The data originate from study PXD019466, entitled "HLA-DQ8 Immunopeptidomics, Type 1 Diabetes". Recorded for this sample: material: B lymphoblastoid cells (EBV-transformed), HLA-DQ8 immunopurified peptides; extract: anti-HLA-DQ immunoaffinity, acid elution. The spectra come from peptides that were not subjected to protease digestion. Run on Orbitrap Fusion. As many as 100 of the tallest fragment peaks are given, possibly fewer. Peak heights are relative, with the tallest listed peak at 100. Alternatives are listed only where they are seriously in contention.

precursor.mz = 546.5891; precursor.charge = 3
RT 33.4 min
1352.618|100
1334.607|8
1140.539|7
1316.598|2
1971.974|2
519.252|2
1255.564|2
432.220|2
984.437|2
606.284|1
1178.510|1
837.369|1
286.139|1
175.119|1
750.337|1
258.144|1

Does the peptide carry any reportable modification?
No, there is none to report.

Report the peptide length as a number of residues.
16 residues.

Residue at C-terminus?
Arginine (R)

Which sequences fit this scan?
DGIPDRFSGSSSGAER (firm, 99%)

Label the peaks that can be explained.
y13	1352.618
b14	1334.607
y11	1140.539
y5	519.252
y12	1255.564
y4	432.220
y10	984.437
y6	606.284
y9	837.369
b3	286.139
y1	175.119
y8	750.337
a3	258.144

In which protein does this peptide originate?
Immunoglobulin lambda variable 4-69 (IGLV4-69, A0A075B6H9), residues 80 to 95.

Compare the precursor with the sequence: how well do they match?
Since the calculated m/z is 546.5887, the error works out to +0.8 ppm.